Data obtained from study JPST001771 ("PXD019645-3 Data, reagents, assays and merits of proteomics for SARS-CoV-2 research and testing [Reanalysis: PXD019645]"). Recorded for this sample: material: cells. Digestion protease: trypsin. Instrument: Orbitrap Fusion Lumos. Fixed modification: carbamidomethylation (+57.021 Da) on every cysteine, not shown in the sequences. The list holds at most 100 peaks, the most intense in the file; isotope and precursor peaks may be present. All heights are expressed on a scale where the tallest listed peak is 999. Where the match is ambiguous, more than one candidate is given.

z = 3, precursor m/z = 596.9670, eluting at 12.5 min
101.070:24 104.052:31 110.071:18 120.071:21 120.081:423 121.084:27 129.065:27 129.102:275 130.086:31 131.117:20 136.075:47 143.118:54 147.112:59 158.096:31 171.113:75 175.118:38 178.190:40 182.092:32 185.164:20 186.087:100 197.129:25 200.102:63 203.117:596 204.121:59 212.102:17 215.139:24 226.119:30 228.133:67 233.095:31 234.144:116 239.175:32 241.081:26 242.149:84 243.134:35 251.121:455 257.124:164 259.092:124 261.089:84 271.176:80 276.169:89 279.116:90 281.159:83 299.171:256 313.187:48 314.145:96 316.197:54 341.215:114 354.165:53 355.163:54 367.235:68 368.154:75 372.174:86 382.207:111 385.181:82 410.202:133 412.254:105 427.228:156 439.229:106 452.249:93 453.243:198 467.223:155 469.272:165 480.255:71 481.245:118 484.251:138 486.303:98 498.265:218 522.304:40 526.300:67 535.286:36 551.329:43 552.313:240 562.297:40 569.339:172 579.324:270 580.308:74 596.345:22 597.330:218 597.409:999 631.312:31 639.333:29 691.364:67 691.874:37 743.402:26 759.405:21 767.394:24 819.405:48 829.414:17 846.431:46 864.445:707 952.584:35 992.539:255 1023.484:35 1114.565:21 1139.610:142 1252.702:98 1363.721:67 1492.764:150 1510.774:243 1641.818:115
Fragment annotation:
147.112  y1 +K
234.144  y2 +S
639.333  y5 +ELY
767.394  y6 +Q
864.445  y7 +P
992.539  y8 +K
1139.610  y9 +F
1252.702  y10 +L
691.364  y11++ +E
1510.774  y12 +E
1641.818  y13 +M
279.116  b2 +FM
129.102  y1-H2O
130.086  y1-NH3
846.431  y7-H2O
1363.721  y11-H2O
1492.764  y12-H2O
251.121  a2
354.165  int. EEL-H2O
355.163  int. PQE
372.174  int. EEL
486.303  int. LFKP
631.312  int. PQELY
101.070  Q immonium
104.052  M immonium
120.081  F immonium
136.075  Y immonium
121.084  F immonium M+1
Candidate peptides: {"FMEELFKPQELYSK": "near certain"}
Molecular formula: C84H125N17O24S
Precursor mass error: -0.7 ppm
Share of listed intensity explained: 35%
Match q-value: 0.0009
Neutral mass: 1787.879 Da
Order not fixed by the main ion series: E10-Y12